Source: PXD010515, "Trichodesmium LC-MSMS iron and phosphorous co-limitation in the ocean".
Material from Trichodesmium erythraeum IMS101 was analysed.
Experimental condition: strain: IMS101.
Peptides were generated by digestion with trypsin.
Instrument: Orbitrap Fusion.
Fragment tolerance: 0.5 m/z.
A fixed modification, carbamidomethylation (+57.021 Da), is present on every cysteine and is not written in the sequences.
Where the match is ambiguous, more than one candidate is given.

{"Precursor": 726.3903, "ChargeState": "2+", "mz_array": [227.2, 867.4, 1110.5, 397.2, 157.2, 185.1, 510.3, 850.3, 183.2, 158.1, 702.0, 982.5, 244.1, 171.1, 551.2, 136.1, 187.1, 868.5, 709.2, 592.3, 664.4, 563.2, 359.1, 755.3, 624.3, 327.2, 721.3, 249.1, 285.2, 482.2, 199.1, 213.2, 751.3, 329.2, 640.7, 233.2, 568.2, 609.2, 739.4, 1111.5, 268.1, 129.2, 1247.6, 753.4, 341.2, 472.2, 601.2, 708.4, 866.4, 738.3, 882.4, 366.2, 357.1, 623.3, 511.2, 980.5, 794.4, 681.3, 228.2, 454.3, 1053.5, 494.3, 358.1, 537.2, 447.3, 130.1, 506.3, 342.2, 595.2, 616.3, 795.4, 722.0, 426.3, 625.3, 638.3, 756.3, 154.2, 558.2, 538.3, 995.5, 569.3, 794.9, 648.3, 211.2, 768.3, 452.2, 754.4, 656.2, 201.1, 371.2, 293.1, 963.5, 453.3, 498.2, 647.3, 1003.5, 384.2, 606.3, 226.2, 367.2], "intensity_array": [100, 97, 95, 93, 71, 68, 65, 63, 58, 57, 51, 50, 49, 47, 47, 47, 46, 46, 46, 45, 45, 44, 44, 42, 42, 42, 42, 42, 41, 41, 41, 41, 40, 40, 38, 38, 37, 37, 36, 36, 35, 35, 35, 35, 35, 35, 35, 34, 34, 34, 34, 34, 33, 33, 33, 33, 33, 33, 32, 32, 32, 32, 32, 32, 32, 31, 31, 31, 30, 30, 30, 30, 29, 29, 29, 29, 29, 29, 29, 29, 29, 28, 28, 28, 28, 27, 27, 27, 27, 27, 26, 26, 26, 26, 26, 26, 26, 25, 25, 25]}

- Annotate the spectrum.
  - a(2)+, 185.1
- b(2)+, 213.2
- b(4)+, 357.1
- y(4)+, 359.1
- y(5)+, 472.2
- b(6)+, 568.2
- b(7)+, 681.3
- b(8)+, 738.3
- b(9)+, 867.4
- b(9)+ M+1, 868.5
- b(10)-NH3+ or y(10)-H2O+, 963.5
- b(10)+, 980.5

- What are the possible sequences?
  VLSGNPIGEIIGGEP 0.99

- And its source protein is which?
  Peptidase-like (Tery_0783, Q117X1), residues 437 to 451.

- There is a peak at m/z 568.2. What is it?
  m/z: 568.2 | Ion: b(6)+ | Description: the first 6 residues (VLSGNP), charge 1+